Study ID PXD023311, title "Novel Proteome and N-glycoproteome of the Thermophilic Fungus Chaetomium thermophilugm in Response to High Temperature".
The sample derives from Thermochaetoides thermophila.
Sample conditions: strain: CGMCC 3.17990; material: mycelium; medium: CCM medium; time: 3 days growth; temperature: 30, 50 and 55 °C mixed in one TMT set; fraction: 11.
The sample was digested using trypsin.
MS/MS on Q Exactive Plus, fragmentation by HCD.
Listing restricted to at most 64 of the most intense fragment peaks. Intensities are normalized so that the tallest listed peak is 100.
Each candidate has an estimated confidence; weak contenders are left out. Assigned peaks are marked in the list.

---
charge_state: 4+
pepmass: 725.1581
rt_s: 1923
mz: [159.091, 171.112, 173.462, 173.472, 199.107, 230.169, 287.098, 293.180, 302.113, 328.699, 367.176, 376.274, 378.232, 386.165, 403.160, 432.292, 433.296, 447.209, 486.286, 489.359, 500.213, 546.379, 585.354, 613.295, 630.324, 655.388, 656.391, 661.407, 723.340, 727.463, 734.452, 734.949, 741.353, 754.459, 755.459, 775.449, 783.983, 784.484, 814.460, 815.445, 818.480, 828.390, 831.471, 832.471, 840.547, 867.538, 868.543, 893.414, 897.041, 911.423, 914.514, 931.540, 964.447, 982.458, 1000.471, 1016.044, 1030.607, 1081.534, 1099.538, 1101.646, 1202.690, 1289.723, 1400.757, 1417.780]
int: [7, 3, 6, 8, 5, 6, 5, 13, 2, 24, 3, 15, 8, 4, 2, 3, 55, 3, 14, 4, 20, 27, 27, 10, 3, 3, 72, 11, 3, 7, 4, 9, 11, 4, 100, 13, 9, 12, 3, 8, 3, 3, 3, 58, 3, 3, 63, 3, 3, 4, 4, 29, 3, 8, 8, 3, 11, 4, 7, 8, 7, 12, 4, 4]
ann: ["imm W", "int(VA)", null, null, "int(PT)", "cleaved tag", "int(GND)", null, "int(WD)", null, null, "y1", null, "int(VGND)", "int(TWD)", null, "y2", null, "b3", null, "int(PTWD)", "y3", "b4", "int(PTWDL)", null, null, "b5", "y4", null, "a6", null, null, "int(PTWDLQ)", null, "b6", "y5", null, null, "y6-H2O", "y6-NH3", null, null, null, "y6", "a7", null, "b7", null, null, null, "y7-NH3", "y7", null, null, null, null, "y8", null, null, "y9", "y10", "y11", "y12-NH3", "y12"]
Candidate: [+229.1629]-AGQVAVIPTWDLQSTAVVGNDLGK[+229.1629]
Chance of being right: 0.99
Other contenders: none found
Explained intensity: 79%; Cleavages seen: 17 of 23